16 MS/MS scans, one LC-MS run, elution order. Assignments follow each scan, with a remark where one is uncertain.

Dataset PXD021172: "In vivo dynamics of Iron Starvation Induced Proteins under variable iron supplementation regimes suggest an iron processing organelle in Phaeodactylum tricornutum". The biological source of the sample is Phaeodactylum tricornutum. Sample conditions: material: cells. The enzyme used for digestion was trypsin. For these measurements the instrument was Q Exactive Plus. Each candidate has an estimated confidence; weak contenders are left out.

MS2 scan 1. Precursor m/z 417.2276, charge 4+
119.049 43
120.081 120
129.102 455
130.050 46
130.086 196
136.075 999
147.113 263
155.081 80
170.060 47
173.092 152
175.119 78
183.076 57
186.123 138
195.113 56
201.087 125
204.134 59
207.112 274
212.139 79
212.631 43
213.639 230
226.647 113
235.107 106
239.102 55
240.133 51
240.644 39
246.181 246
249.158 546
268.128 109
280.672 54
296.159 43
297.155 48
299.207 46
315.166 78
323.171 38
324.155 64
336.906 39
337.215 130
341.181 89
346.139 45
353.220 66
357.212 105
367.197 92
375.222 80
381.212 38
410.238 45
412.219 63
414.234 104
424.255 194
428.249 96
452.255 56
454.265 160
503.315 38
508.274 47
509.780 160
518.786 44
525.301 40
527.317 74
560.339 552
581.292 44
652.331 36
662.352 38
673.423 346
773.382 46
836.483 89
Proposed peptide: not identified

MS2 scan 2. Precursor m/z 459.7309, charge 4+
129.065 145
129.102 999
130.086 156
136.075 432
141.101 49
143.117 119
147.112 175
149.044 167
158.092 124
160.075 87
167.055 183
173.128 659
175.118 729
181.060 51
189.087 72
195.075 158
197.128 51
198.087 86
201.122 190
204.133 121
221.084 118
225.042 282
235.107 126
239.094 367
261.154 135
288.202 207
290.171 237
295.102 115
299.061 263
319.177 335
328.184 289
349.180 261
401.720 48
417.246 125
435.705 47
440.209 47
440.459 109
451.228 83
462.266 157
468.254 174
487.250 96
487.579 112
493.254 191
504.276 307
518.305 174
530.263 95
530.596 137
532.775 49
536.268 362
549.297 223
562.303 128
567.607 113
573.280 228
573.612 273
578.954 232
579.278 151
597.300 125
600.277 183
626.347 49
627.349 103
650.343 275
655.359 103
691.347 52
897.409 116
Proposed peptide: TQEQREENLETFRR
Probability: 0.90
Matched peaks: 175.118: y1, 536.268: y12³⁺, 290.171: y4²⁺, 578.954: y13³⁺, 493.254: y11³⁺, 468.254: y7²⁺, 562.303: y4-NH3, 597.300: y9²⁺, 158.092: y1-NH3, 691.347: y5-NH3, 532.775: y8²⁺
Probably mixed in: VAKPETVTSISSR (3+, m/z 458.92): 349.180: y3, 462.266: y4, 549.297: y5, 626.347: b6, 650.343: y6

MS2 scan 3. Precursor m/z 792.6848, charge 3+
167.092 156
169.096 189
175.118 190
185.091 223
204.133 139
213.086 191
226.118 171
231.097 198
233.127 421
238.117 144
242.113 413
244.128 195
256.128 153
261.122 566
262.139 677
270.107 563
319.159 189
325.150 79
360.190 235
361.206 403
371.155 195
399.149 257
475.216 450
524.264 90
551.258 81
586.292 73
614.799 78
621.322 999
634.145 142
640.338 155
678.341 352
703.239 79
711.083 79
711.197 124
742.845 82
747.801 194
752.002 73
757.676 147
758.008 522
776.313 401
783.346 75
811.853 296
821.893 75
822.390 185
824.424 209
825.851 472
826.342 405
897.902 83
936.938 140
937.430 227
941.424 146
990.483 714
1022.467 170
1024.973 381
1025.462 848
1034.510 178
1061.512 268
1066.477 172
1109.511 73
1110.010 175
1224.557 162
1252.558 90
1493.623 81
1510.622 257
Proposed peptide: none found

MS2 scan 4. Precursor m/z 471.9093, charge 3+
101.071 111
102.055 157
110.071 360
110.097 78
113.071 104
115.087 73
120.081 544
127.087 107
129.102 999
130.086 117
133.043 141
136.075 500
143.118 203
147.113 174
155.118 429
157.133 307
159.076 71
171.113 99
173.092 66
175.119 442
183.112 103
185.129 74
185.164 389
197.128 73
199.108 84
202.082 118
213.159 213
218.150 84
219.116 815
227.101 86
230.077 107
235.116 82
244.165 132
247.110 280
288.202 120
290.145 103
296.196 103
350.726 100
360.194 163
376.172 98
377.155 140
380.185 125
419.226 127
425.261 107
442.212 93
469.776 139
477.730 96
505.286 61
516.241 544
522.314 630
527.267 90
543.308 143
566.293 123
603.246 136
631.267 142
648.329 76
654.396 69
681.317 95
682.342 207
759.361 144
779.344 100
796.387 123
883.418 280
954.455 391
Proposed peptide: none found

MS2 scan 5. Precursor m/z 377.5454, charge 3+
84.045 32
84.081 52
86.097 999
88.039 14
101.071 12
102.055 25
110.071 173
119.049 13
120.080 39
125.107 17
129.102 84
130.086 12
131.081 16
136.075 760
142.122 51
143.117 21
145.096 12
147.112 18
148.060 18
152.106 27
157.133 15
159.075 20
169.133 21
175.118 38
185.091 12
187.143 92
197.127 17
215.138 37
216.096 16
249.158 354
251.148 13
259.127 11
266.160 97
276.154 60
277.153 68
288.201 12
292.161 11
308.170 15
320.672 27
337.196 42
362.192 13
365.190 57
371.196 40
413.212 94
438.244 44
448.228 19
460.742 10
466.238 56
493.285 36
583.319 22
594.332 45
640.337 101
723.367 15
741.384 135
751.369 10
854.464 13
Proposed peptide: none found

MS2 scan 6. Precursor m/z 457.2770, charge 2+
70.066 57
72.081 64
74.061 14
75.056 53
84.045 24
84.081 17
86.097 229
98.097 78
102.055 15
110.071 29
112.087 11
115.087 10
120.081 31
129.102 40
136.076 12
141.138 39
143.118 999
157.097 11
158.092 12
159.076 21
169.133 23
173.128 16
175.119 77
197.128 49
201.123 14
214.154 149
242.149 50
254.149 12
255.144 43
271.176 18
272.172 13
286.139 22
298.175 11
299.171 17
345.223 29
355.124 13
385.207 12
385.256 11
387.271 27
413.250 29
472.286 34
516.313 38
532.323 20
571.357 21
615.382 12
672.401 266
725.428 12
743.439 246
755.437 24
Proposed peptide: no peptide assigned

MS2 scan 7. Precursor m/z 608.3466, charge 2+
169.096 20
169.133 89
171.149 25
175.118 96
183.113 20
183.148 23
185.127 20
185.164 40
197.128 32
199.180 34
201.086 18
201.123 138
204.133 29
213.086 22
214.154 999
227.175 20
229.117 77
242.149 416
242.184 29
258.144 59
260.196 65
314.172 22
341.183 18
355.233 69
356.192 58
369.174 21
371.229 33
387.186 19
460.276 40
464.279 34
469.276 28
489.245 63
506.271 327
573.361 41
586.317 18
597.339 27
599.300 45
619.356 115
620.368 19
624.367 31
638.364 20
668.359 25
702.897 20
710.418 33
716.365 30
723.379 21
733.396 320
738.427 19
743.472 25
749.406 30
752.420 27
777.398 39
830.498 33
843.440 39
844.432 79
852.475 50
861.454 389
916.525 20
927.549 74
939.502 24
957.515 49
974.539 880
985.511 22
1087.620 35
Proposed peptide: not identified

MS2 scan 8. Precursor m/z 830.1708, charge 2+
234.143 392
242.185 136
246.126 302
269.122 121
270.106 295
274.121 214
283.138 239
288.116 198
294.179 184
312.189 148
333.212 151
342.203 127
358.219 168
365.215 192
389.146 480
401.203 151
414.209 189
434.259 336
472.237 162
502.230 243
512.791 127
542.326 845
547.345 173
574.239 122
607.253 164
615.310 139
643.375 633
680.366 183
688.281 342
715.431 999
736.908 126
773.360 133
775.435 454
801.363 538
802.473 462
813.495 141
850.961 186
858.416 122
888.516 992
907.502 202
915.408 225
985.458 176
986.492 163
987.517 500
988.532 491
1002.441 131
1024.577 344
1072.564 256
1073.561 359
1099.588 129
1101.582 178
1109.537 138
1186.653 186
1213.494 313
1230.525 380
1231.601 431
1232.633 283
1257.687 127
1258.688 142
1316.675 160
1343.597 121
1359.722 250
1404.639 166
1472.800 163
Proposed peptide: no peptide assigned

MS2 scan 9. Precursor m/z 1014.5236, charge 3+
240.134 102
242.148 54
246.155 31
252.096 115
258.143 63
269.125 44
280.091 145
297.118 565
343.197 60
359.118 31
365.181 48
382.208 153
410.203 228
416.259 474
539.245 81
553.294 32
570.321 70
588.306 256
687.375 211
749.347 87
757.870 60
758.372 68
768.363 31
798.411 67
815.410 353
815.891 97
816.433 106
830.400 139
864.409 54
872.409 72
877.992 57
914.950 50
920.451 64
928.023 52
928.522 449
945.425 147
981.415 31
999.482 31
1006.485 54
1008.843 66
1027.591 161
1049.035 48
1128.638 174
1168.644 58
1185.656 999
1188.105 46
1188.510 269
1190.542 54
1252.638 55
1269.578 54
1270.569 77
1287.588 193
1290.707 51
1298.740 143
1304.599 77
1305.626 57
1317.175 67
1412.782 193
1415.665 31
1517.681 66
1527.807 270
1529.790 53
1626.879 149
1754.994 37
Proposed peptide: unknown

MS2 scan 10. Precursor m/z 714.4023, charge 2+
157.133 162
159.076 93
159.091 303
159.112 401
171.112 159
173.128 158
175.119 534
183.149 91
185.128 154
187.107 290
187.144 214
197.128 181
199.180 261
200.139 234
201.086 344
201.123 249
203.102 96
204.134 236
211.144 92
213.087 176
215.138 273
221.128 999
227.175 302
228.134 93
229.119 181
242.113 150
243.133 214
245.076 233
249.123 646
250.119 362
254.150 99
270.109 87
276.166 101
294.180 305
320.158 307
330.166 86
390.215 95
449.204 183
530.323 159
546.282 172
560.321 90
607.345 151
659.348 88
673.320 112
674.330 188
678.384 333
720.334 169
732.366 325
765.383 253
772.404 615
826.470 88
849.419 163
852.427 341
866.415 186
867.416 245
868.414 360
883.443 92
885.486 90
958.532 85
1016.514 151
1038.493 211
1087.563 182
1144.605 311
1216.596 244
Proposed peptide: no reliable match

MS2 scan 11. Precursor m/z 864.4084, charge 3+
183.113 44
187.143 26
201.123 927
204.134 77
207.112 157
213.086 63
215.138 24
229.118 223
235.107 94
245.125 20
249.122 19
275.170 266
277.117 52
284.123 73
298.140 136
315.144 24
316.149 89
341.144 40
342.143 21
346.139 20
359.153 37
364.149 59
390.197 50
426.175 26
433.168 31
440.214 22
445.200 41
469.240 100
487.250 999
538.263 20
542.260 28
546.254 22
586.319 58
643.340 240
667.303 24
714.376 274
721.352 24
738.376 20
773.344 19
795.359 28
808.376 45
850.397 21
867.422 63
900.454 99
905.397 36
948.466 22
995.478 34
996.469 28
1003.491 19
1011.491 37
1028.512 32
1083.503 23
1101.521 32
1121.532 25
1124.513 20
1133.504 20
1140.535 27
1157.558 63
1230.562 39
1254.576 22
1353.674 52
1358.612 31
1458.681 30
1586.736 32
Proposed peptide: unknown

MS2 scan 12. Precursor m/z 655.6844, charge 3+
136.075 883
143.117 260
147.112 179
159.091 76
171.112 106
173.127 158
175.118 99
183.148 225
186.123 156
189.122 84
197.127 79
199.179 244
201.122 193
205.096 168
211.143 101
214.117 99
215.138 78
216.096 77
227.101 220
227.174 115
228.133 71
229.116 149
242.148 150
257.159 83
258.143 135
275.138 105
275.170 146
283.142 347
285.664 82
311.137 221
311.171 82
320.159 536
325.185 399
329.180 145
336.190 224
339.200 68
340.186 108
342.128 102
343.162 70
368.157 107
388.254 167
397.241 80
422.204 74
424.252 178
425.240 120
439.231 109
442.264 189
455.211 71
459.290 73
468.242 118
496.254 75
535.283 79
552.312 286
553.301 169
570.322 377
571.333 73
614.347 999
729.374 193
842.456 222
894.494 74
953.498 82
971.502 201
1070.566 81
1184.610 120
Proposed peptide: no reliable match

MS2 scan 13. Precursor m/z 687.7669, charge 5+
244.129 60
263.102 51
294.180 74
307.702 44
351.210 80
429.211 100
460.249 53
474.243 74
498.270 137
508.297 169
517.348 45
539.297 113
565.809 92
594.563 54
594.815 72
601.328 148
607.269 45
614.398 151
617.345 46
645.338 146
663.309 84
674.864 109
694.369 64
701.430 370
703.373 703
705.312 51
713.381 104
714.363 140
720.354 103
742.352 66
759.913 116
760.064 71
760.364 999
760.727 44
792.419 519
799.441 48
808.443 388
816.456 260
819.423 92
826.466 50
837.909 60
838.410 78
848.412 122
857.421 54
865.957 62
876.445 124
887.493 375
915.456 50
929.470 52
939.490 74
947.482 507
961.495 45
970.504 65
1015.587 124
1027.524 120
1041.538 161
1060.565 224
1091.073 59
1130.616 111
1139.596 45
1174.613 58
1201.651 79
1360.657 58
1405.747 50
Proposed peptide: unknown

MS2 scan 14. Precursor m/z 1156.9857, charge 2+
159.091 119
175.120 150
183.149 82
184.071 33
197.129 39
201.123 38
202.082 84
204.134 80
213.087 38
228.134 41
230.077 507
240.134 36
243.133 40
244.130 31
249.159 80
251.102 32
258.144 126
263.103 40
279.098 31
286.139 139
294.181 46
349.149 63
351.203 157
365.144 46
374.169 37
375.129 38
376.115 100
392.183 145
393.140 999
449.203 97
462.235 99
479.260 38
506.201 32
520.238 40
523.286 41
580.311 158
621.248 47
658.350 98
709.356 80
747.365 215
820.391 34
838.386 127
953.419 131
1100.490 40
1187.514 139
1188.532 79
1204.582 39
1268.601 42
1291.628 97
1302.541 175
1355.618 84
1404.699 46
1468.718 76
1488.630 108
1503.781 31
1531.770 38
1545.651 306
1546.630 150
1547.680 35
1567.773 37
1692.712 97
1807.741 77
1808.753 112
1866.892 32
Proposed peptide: not identified

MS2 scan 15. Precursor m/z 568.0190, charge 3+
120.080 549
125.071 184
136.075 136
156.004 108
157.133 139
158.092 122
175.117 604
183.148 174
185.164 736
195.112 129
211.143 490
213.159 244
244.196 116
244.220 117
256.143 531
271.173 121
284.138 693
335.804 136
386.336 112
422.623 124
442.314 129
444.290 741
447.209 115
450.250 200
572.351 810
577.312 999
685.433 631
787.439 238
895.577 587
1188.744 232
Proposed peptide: none found

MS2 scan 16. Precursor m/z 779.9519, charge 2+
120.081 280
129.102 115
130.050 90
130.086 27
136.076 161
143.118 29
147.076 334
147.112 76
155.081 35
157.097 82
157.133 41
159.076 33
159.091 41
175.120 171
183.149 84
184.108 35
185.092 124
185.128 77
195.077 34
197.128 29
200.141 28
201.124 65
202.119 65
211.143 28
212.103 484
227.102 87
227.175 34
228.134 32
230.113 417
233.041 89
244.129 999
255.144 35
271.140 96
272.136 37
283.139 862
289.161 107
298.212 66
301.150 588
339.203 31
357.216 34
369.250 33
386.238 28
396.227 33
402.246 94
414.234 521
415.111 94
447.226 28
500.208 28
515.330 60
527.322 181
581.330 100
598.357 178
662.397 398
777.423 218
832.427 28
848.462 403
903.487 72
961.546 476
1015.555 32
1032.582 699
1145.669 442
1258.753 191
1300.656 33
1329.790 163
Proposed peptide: none found